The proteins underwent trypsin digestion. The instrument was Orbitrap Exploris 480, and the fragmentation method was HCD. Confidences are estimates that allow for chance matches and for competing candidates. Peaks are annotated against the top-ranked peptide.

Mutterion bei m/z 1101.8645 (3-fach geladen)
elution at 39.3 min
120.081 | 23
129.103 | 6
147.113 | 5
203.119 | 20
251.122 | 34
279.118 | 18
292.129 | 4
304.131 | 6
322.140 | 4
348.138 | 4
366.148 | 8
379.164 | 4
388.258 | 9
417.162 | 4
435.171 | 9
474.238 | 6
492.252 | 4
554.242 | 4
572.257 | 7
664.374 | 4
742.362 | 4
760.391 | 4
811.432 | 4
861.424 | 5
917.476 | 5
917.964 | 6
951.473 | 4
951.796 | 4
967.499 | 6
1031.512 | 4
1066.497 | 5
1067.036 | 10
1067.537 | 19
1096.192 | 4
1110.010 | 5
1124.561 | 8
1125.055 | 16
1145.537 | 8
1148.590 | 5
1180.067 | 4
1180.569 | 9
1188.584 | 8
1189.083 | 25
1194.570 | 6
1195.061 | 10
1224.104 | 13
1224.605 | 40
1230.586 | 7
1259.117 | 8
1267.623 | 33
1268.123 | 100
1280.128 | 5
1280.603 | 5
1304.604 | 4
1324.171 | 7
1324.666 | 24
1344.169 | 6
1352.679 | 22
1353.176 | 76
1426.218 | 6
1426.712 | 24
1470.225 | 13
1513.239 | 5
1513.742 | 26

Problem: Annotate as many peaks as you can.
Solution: {"120.081": "imm. F", "129.103": "y1-H2O", "147.113": "y1", "251.122": "a2", "279.118": "b2", "292.129": "internal SFG", "304.131": "internal SSF-H2O", "322.140": "internal SSF", "348.138": "b3-H2O", "366.148": "b3", "379.164": "internal SSFG", "388.258": "y4", "435.171": "b4-H2O", "664.374": "y6", "811.432": "y7", "917.476": "y16^2", "1031.512": "y18^2", "1067.036": "y19^2", "1067.537": "y19^2 isotope", "1096.192": "precursor-NH3^3", "1124.561": "y20^2", "1125.055": "y20^2 isotope", "1148.590": "y10", "1180.067": "y21-NH3^2", "1180.569": "y21-NH3^2 isotope", "1188.584": "y21^2", "1224.104": "y22^2", "1259.117": "y23-NH3^2", "1267.623": "y23^2", "1324.171": "y24^2", "1344.169": "y25-NH3^2", "1352.679": "y25^2", "1426.218": "y26^2", "1513.239": "y28^2"}

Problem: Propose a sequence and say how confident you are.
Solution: FMSSFGLSAQDAEVLTAERDHAEFFEAAVK
Match probability: 0.99

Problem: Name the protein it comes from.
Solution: Aspartyl/glutamyl-tRNA(Asn/Gln) amidotransferase subunit B (gatB, Q72AV5, Nitratidesulfovibrio vulgaris), residues 306 to 335.

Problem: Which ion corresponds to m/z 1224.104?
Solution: m/z 1224.104 represents y22^2, namely the last 22 residues (AQDAEVLTAERDHAEFFEAAVK), charge 2+.